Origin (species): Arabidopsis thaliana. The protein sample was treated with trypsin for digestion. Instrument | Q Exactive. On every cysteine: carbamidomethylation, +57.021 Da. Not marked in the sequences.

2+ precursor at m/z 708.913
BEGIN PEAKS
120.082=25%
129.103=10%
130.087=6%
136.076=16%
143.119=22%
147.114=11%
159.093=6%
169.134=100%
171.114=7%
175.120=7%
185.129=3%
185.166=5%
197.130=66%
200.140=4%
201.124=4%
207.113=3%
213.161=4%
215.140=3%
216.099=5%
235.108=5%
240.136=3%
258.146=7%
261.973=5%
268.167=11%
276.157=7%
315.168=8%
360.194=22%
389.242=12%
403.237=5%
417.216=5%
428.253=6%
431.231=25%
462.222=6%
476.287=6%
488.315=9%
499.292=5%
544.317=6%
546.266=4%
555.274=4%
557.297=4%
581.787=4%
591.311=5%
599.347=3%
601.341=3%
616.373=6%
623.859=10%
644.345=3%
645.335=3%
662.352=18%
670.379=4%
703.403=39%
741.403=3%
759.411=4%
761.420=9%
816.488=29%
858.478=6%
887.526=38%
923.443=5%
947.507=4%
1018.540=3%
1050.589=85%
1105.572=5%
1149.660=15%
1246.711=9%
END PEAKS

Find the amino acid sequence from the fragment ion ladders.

A neutral mass of 1415.811 Da follows from the precursor at m/z 708.913 with charge 2+.

y series, C-terminal end first, starting from the mass of water plus a proton (19.018):
y1 147.114: +128.096 = K
y2 276.157: +129.043 = E
y3 389.242: +113.085 = L/I
y4 488.315: +99.073 = V
y5 616.373: +128.058 = Q
y6 703.403: +87.030 = S
y7 816.488: +113.085 = L/I
y8 887.526: +71.038 = A
y9 1050.589: +163.063 = Y
y10 1149.660: +99.071 = V
y11 1246.711: +97.051 = P
From the last y ion to the whole peptide (MH+): 170.11 = tentatively A + V, or G + L/I, order unknown

b ladder as read from the N-terminus, with a proton (1.007) as the base:
b2 171.114: +170.107 = tentatively A + V, or G + L/I, order unknown
b3 268.167: +97.053 = P
b? 601.341: +333.174 = a gap (residues unknown)

These singly charged ions give only part of the sequence: <170.107>PVYALSQVLEK. Each L may be isoleucine.

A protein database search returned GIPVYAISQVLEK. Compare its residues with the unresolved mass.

170.107 Da is GI, whose residues add up to 170.106.
Its calculated mass is 1415.802 Da, and the precursor gives 1415.811.

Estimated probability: 0.99
Assignments:
ion	m/z
y1-H2O	129.103
y1-NH3	130.087
Imm-Y	136.076
a2	143.119
y1	147.114
internal PV-CO	169.134
b2	171.114
internal AI	185.129
internal VL-CO	185.166
internal PV	197.130
internal IS	201.124
internal YA-CO	207.113
internal VL	213.161
internal SQ	216.099
internal YA	235.108
y2-H2O	258.146
b3	268.167
y2	276.157
internal SQV	315.168
internal PVY	360.194
y3	389.242
internal ISQV	428.253
internal PVYA	431.231
y4	488.315
internal PVYAI	544.317
y5-NH3	599.347
b6	601.341
y5	616.373
y11^2+	623.859
y6	703.403
y7	816.488
y8	887.526
y9	1050.589
y10	1149.660
y11	1246.711